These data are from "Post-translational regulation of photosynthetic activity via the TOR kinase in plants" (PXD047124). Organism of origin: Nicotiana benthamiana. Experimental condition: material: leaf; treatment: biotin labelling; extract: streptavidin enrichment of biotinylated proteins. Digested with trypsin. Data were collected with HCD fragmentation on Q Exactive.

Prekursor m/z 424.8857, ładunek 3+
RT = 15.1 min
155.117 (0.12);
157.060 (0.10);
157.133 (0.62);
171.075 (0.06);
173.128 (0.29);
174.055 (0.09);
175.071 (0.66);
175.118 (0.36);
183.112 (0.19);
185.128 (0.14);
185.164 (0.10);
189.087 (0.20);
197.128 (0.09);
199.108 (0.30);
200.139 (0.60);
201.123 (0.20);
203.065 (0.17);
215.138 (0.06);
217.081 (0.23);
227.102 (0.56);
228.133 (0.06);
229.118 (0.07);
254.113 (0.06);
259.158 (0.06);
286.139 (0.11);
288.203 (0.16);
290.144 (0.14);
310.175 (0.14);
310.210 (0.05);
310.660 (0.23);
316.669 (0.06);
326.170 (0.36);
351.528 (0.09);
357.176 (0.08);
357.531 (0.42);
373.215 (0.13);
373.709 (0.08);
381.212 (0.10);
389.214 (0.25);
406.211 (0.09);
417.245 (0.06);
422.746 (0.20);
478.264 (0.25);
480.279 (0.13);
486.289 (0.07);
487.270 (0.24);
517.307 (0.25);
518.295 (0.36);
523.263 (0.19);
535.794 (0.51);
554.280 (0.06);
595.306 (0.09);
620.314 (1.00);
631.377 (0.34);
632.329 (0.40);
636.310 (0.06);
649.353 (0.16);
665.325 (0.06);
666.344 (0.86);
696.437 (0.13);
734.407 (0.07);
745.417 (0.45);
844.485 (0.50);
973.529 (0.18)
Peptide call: DSPEVIDKVDR
Confidence: near certain, 99%
Modifications: none
Elemental formula: C53H89N15O21
Mass error: -0.4 ppm
Cleavages seen: 9 of 10
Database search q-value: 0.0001
Observed mass: 1271.635 Da
Peak identities: a2 at 175.071, y1 at 175.118, b2 at 203.065, y4^2 at 259.158, y2 at 290.144, y5^2 at 316.669, internal PEV at 326.170, y9^3 at 357.531, y6^2 at 373.215, y3 at 389.214, y7^2 at 422.746, y8-18^2 at 478.264, y8^2 at 487.270, y4 at 517.307, y9^2 at 535.794, internal PEVID at 554.280, y5 at 632.329, y6 at 745.417, y7 at 844.485, y8 at 973.529
Apparently also in the isolation window: AIADVAYK (2+), giving b2 at 185.128, y2 at 310.175, y3 at 381.212, y4 at 480.279, y5 at 595.306, y6 at 666.344